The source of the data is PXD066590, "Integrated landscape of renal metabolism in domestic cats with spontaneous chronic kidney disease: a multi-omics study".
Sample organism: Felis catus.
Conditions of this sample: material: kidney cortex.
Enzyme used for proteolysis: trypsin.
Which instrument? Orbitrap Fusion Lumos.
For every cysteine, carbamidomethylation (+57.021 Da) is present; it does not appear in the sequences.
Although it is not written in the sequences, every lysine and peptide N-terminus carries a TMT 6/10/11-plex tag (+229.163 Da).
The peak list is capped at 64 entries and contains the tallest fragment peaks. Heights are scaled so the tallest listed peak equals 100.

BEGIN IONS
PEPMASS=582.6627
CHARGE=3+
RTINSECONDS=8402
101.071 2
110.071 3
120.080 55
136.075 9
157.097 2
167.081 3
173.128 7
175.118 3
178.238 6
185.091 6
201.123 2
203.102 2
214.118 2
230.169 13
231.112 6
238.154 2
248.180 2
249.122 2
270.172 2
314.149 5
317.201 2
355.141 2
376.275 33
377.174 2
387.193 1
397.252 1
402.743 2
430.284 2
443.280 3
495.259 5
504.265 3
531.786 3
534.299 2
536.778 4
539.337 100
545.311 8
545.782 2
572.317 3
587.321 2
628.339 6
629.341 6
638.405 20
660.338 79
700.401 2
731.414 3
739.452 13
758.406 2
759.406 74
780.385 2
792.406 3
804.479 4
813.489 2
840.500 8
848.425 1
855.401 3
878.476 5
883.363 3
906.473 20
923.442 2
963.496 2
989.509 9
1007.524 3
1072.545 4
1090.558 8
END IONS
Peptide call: SLDDVFTTVYK
Estimated confidence: 99%
Modifications: only the fixed ones | Precursor mass error: +0.6 ppm | Bonds covered: 10 of 10 | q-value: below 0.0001 | Residues whose order the peaks leave open: none
Annotated peaks:
y_1	376.28
y_2	539.34
y_2++	270.17
y_3	638.41
y_4	739.45
y_5	840.50
b_1	317.20
b_2	430.28
b_3	545.31
b_4	660.34
b_5	759.41
b_6	906.47
b_7	1007.52
b_7-H2O	989.51
b_8-H2O	1090.56
a_5	731.41
a_6	878.48
int. TV-CO	173.13
int. TT-H2O	185.09
int. TV	201.12
int. TT	203.10
int. FT-H2O	231.11
int. FT	249.12
immonium F	120.08
immonium Y	136.08
whole tag	230.17